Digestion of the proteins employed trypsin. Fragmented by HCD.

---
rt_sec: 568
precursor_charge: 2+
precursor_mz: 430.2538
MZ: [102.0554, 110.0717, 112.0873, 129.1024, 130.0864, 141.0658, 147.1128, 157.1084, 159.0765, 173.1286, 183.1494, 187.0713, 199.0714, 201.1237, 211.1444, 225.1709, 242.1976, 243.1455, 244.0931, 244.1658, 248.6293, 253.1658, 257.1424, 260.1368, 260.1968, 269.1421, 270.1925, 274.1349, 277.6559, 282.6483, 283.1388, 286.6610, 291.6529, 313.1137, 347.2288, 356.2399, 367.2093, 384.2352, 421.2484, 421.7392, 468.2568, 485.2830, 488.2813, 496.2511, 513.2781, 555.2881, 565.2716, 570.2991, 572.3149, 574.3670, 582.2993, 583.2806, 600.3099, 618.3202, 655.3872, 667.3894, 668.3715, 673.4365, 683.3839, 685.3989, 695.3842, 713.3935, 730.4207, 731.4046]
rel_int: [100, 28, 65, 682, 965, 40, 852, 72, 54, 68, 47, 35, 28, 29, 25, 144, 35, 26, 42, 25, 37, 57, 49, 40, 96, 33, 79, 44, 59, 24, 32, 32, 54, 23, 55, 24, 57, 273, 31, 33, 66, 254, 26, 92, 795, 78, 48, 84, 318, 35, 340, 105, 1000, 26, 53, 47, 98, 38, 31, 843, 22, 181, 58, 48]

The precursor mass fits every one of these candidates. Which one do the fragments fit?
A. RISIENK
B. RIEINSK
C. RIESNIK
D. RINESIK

Candidate D, RINESIK. Ion matches (b and y): 3 for A, 3 for B, 5 for C and 9 for D.

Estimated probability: 0.99
Peak assignments: 147.1128 -> y1+ | 260.1968 -> y2+ | 347.2288 -> y3+ | 270.1925 -> b2+ | 384.2352 -> b3+ | 513.2781 -> b4+ | 257.1424 -> b4++ | 600.3099 -> b5+ | 713.3935 -> b6+ | 129.1024 -> y1-H2O+ | 130.0864 -> y1-NH3+ | 253.1658 -> b2-NH3+ | 367.2093 -> b3-NH3+ | 496.2511 -> b4-NH3+ | 248.6293 -> b4-NH3++ | 582.2993 -> b5-H2O+ | 583.2806 -> b5-NH3+ | 291.6529 -> b5-H2O++ | 695.3842 -> b6-H2O+ | 242.1976 -> a2+ | 356.2399 -> a3+ | 485.2830 -> a4+ | 572.3149 -> a5+ | 685.3989 -> a6+ | 421.2484 -> parent-H2O++ | 421.7392 -> parent-NH3++ | 173.1286 -> internal SI-CO | 201.1237 -> internal SI | 244.0931 -> internal NE | 102.0554 -> imm E | 112.0873 -> imm R-NH3